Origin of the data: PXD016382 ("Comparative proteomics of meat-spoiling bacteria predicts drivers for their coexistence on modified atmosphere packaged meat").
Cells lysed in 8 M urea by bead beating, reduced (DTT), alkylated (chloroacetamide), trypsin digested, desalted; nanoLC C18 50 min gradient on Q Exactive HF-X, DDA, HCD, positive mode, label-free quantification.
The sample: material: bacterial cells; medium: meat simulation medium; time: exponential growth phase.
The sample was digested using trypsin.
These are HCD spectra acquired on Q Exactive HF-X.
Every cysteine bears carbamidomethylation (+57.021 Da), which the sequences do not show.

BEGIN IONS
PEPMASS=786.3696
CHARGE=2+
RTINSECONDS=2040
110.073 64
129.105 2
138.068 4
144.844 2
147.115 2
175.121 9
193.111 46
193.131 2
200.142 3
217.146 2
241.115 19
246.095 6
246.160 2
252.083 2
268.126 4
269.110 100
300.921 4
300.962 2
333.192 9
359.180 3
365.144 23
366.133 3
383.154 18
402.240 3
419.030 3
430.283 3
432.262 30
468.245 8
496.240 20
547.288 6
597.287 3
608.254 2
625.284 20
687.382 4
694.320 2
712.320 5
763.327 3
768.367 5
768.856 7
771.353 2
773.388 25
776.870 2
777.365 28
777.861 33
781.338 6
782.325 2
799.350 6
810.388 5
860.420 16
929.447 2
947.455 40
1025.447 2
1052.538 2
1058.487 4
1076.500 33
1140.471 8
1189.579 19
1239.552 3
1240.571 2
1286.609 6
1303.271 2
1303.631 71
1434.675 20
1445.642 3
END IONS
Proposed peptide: HMNLESSPEDVSAR
Probability correct: 0.99
Elemental formula: C63H102N20O25S | Calculated mass: 1570.7046 Da | Explained intensity: 85% | Cleavages seen: 12 of 13 | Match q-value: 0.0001 | From protein: Transcription termination factor Rho (rho, A0A2X0QN42) | Location: 164-177 | Order not shown by the fragments: P8-E9
Assigned peaks: 110.073 [imm(H)], 175.121 [y1], 241.115 [a2], 246.095 [MN internal], 246.160 [y2], 269.110 [b2], 333.192 [y3], 359.180 [MNL internal], 365.144 [b3-H2O], 383.154 [b3], 432.262 [y4], 468.245 [a4], 496.240 [b4], 547.288 [y5], 597.287 [a5], 608.254 [b5-NH3], 625.284 [b5], 712.320 [b6], 771.353 [a7], 773.388 [y7], 777.365 [precursor-H2O++], 777.861 [precursor-NH3++], 781.338 [b7-H2O], 782.325 [b7-NH3], 799.350 [b7], 860.420 [y8], 929.447 [y9-H2O], 947.455 [y9], 1025.447 [b9], 1058.487 [y10-H2O], 1076.500 [y10], 1140.471 [b10], 1189.579 [y11], 1239.552 [b11], 1286.609 [y12-NH3], 1303.631 [y12], 1434.675 [y13]